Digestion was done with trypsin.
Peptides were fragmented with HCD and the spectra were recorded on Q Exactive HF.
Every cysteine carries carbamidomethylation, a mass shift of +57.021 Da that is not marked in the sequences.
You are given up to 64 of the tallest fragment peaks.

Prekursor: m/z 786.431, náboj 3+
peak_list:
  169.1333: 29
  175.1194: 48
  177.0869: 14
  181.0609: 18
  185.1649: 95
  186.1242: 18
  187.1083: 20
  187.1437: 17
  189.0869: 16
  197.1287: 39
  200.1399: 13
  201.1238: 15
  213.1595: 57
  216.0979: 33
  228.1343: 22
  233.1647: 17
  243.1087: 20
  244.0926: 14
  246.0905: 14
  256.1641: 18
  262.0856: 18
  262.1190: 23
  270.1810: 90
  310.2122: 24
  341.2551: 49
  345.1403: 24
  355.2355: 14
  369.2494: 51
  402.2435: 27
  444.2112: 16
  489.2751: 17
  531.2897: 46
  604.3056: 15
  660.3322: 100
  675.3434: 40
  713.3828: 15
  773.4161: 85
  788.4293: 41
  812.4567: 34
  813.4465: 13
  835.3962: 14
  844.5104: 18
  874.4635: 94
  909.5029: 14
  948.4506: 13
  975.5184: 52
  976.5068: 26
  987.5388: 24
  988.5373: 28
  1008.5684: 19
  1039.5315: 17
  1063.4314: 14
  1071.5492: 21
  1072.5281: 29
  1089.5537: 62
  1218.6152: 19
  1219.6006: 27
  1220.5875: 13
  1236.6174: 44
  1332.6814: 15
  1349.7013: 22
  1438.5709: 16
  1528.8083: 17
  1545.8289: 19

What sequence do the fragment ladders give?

The precursor's neutral mass is 2356.271 Da, given m/z 786.431 and charge 3+.

Reading the y ions from the C-terminus, with water plus a proton (19.018) as the start:
y1 175.1194: +156.1016 = R
y3 402.2435: +227.1241 = a gap (could be A + R, or L/I + N, or Q + V, in either order)
y4 531.2897: +129.0462 = E
y5 660.3322: +129.0425 = E
y6 773.4161: +113.0839 = L/I
y7 874.4635: +101.0474 = T
y8 975.5184: +101.0549 = T
y9 1089.5537: +114.0353 = N
y10 1236.6174: +147.0637 = F
y11 1349.7013: +113.0839 = L/I
y13 1545.8289: +196.1276 = a gap (could be P + V, in either order)
What is left from the last y ion to MH+: 811.45 = a gap that this step does not resolve

b ladder as read from the N-terminus, with a proton (1.007) as the base:
b2 213.1595: +212.1522 = a gap (could be L/I + V, in either order)
b3 270.1810: +57.0215 = G
b4 369.2494: +99.0684 = V
b ion 812.4567: +443.2073 = a gap that this step does not resolve
b ion 909.5029: +97.0462 = P
b ion 1008.5684: +99.0655 = V

Putting the steps together: [212.1522 Da]GV[443.2073 Da]PVLFNTTLEE[227.1241 Da]R. This is not a full sequence. Read L as L or I.

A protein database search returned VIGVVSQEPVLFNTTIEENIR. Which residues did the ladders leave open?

212.1522: VI, 212.152 by calculation
443.2073: VSQE, 443.202 by calculation
227.1241: NI, 227.127 by calculation
The peptide's calculated mass is 2356.264 Da.

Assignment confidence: 99%
What each peak is: 175.1194: y1, 402.2435: y3, 531.2897: y4, 660.3322: y5, 773.4161: y6, 874.4635: y7, 975.5184: y8, 1089.5537: y9, 1236.6174: y10, 1349.7013: y11, 1545.8289: y13, 213.1595: b2, 270.1810: b3, 369.2494: b4, 812.4567: b8, 909.5029: b9, 1008.5684: b10, 1071.5492: y9-H2O, 1072.5281: y9-NH3, 1218.6152: y10-H2O, 1219.6006: y10-NH3, 1332.6814: y11-NH3, 1528.8083: y13-NH3, 185.1649: a2, 341.2551: a4, 169.1333: int. PV-CO, 187.1083: int. VS, 197.1287: int. PV, 200.1399: int. NI-CO, 216.0979: int. SQ, 228.1343: int. NI, 244.0926: int. EN, 256.1641: int. GVV, 262.1190: int. FN, 310.2122: int. PVL, 345.1403: int. SQE, 444.2112: int. VSQE